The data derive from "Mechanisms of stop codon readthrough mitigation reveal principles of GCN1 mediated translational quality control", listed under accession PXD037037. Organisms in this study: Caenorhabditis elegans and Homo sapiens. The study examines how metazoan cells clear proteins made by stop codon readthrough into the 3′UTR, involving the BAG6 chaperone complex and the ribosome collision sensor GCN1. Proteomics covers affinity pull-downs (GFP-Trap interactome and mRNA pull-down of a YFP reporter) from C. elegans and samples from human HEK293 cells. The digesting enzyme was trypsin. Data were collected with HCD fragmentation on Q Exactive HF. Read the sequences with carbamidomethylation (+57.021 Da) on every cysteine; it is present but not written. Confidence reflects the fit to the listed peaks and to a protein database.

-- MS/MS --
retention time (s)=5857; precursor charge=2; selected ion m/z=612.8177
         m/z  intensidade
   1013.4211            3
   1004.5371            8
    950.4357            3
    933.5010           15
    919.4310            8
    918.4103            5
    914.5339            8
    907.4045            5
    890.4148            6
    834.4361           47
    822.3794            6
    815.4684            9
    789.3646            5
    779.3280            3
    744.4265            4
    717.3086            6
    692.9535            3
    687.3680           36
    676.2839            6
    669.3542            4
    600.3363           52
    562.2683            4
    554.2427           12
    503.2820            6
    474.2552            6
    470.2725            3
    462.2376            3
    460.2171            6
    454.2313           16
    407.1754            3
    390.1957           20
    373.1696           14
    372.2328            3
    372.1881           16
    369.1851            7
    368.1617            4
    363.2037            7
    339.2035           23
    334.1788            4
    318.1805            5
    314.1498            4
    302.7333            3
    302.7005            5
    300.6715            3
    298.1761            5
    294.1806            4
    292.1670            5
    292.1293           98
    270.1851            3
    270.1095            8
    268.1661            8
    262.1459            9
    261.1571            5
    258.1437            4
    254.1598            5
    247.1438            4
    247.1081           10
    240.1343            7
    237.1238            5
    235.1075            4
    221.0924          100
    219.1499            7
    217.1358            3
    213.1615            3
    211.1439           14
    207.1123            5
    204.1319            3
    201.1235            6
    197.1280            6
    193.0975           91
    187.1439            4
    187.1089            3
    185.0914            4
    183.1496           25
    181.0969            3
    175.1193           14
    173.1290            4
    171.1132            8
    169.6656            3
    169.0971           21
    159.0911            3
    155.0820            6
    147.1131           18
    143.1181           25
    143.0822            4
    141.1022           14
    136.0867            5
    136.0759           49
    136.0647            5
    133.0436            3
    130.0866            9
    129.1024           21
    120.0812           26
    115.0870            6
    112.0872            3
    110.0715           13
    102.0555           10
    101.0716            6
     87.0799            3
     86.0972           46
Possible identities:
- GYAVFSPIQDK: 99%
Formula: C57H85N13O17
Monoisotopic mass: 1223.6186 Da
Mass error: +1.8 ppm
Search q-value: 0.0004
Organism: Caenorhabditis elegans
Residues the ladder does not order: G1-Y2, Q9-D10
Annotation:
* 147.1131 = y1 +K
* 390.1957 = y3 +QD
* 503.2820 = y4 +I
* 600.3363 = y5 +P
* 300.6715 = y5²⁺
* 687.3680 = y6 +S
* 834.4361 = y7 +F
* 933.5010 = y8 +V
* 1004.5371 = y9 +A
* 221.0924 = b2 +GY
* 292.1293 = b3 +A
* 129.1024 = y1-H2O
* 130.0866 = y1-NH3
* 372.1881 = y3-H2O
* 373.1696 = y3-NH3
* 669.3542 = y6-H2O
* 193.0975 = a2
* 143.1181 = AV-CO internal
* 171.1132 = AV internal
* 183.1496 = PI-CO internal
* 185.0914 = SP internal
* 207.1123 = YA-CO internal
* 211.1439 = PI internal
* 219.1499 = VF-CO internal
* 235.1075 = YA internal
* 247.1438 = VF internal
* 298.1761 = SPI internal
* 318.1805 = AVF internal
* 334.1788 = YAV internal
* 339.2035 = PIQ internal
* 454.2313 = PIQD internal
* 86.0972 = imm L/I
* 101.0716 = imm Q
* 120.0812 = imm F
* 136.0759 = imm Y